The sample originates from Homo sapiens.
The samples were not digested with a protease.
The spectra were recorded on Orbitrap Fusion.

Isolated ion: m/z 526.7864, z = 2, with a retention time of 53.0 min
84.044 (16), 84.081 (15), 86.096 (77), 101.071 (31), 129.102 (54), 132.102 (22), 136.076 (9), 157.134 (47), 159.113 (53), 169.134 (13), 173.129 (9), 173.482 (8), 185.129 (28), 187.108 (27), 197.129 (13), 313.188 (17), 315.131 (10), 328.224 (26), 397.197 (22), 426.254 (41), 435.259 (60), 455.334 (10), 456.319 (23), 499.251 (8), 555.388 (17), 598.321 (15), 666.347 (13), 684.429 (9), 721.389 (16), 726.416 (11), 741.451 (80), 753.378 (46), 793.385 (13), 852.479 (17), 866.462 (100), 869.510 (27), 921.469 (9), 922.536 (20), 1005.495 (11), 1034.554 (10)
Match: SVLSYNEKL [very strong]
Precursor error: +3.1 ppm
Bonds covered: 4 of 8
Precursor neutral mass: 1051.558 Da
Explained peaks:
m/z 132.102: y1
m/z 666.347: y5
m/z 753.378: y6
m/z 866.462: y7
m/z 187.108: b2
m/z 921.469: b8
m/z 159.113: a2
m/z 84.044: imm(E-H2O)
m/z 84.081: imm(K-NH3)
m/z 86.096: imm(L/I)
m/z 136.076: imm(Y)
Likely interfering peptide: ALQGEVKPVL (2+), giving b2 185.129, b3 313.188, y3 328.224, y4 456.319, b5 499.251, y5 555.388, b6 598.321, y6 684.429, b7 726.416, y7 741.451, y8 869.510, b9 922.536